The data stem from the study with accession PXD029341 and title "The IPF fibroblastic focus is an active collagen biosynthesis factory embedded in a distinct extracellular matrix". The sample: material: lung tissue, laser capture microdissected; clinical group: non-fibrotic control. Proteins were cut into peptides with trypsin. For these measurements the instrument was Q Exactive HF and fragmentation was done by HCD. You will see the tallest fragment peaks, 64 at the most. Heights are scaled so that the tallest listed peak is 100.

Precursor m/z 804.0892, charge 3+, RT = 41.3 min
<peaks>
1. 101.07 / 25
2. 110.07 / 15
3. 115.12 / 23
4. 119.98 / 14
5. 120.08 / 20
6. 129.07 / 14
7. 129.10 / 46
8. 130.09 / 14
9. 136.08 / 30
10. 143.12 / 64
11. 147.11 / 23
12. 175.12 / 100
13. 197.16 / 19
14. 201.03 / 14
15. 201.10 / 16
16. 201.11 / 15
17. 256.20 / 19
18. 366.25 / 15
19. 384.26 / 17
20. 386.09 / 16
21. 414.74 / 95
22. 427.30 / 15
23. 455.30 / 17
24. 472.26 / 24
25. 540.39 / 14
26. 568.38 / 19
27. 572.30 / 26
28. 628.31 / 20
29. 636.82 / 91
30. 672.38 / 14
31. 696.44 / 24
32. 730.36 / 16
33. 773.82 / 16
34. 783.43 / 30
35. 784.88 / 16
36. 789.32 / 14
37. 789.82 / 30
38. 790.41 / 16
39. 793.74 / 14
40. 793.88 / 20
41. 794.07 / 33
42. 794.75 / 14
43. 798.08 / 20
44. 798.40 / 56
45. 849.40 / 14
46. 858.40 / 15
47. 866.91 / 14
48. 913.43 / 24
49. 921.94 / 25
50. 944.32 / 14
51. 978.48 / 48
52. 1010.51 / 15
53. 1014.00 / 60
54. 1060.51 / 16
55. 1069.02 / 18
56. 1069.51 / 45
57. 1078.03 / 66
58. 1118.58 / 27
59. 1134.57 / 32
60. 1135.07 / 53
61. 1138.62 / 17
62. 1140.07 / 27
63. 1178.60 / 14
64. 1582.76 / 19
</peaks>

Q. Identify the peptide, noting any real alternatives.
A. K[Methyl]IQALQQQADEAEDRAQGLQR
Confidence in the match: good

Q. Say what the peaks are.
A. y1 at 175.12, y6 at 672.38, y7++ at 414.74, y8++ at 472.26, y10++ at 572.30, y11++ at 636.82, y14++ at 793.88, y16++ at 921.94, y17++ at 978.48, y18++ at 1014.00, y19++ at 1078.03, y20++ at 1134.57, b2 at 256.20, b3 at 384.26, b4 at 455.30, b5 at 568.38, b6 at 696.44, b10 at 1138.62, b14 at 1582.76, y14-H2O++ at 784.88, y15-NH3++ at 849.40, y16-NH3++ at 913.43, y19-H2O++ at 1069.02, y19-NH3++ at 1069.51, b3-H2O at 366.25, a1 at 115.12, a4 at 427.30, a5 at 540.39, precursor-H2O+++ at 798.08, precursor-NH3+++ at 798.40, immonium Q at 101.07, y20++ isotope at 1135.07

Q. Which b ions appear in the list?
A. b2, b3, b4, b5, b6, b10 and b14.